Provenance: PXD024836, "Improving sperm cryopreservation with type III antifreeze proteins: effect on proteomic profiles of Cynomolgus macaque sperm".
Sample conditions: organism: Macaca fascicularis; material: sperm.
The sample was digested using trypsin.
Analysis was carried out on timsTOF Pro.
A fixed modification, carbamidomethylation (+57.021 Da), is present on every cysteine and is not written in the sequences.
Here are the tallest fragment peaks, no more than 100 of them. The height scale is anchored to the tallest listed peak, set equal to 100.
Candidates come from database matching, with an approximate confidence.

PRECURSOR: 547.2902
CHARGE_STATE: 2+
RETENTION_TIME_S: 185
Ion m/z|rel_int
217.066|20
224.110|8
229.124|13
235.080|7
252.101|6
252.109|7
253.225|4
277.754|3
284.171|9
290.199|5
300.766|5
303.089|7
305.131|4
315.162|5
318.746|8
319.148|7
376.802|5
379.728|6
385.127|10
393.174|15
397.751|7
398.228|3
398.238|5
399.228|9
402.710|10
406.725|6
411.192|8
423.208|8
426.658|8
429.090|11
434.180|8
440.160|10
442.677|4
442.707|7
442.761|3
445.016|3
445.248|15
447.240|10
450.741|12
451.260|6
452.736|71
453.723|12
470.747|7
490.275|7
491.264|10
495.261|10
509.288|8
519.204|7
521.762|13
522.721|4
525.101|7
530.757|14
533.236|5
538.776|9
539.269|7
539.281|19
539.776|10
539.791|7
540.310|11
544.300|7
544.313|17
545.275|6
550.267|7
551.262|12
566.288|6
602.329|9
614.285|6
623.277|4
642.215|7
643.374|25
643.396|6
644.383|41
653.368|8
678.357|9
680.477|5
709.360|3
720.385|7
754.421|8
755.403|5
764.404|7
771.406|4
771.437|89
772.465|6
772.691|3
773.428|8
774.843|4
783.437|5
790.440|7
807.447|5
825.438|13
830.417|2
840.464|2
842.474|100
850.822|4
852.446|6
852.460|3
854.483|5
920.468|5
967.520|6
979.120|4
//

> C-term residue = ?
It is arginine (R).

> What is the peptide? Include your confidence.
NHAQVVAQAR 0.99

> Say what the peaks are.
a(2) 224.110
y(2)-NH3 229.124
b(2)-NH3 235.080
b(2) 252.109
b(3)-H2O 305.131
internal-AQVV 398.238
b(4)-NH3 434.180
y(4) 445.248
y(9)(2+) 490.275
b(5)-NH3 533.236
prec-NH3(2+) 538.776
y(5) 544.313
b(5) 550.267
y(6) 643.396
b(7) 720.385
y(7)-NH3 754.421
y(7) 771.437
y(8)-NH3 825.438
b(8)-H2O 830.417
y(8) 842.474

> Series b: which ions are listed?
b2, b5 and b7.

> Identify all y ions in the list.
y4, y5, y6, y7, y8 and y9.

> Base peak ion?
mz=842.474; ion=y(8); description=the last 8 residues (AQVVAQAR), charge 1+

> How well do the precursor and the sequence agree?
Theoretical m/z = 547.2967, thus error = -11.9 ppm.